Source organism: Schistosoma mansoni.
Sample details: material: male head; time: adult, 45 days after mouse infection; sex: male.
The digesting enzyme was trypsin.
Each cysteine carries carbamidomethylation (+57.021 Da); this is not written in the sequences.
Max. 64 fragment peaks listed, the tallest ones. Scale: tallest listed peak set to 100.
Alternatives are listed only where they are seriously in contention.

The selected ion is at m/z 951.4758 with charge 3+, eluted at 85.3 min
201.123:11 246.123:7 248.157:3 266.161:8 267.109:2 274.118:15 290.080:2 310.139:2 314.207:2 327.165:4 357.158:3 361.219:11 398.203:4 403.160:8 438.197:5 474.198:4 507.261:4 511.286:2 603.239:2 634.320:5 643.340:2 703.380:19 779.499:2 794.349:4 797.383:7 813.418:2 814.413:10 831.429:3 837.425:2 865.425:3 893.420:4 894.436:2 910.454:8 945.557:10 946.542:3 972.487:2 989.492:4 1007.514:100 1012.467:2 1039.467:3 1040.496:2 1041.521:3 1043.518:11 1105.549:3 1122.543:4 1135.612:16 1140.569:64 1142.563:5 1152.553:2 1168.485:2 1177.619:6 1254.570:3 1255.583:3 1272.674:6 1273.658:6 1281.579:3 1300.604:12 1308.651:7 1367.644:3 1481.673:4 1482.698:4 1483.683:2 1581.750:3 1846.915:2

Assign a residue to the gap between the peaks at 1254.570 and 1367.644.
Spacing 113.074 -> leucine or isoleucine (L/I), residue mass 113.084.

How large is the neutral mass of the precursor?
Computed: 2851.406 Da. Method: (m/z − 1.00728) × 3.

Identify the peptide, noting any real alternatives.
SILSQDEHETNINVHKPISYADSVR
Match confidence: very strong

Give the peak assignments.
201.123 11 b2
246.123 7 n/a
248.157 3 n/a
266.161 8 n/a
267.109 2 n/a
274.118 15 n/a
290.080 2 n/a
310.139 2 n/a
314.207 2 b3
327.165 4 n/a
357.158 3 n/a
361.219 11 y3
398.203 4 n/a
403.160 8 n/a
438.197 5 n/a
474.198 4 n/a
507.261 4 n/a
511.286 2 b5-H2O
603.239 2 n/a
634.320 5 n/a
643.340 2 n/a
703.380 19 n/a
779.499 2 n/a
794.349 4 n/a
797.383 7 y7
813.418 2 n/a
814.413 10 n/a
831.429 3 n/a
837.425 2 n/a
865.425 3 n/a
893.420 4 n/a
894.436 2 n/a
910.454 8 y8
945.557 10 n/a
946.542 3 n/a
972.487 2 n/a
989.492 4 n/a
1007.514 100 y9
1012.467 2 n/a
1039.467 3 b9
1040.496 2 n/a
1041.521 3 n/a
1043.518 11 n/a
1105.549 3 n/a
1122.543 4 n/a
1135.612 16 y10
1140.569 64 n/a
1142.563 5 n/a
1152.553 2 n/a
1168.485 2 n/a
1177.619 6 n/a
1254.570 3 b11
1255.583 3 b11 isotope
1272.674 6 y11
1273.658 6 n/a
1281.579 3 n/a
1300.604 12 n/a
1308.651 7 n/a
1367.644 3 b12
1481.673 4 b13
1482.698 4 n/a
1483.683 2 n/a
1581.750 3 n/a
1846.915 2 n/a

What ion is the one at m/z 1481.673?
What appears at m/z 1481.673 is b13, namely the first 13 residues (SILSQDEHETNIN), charge 1+.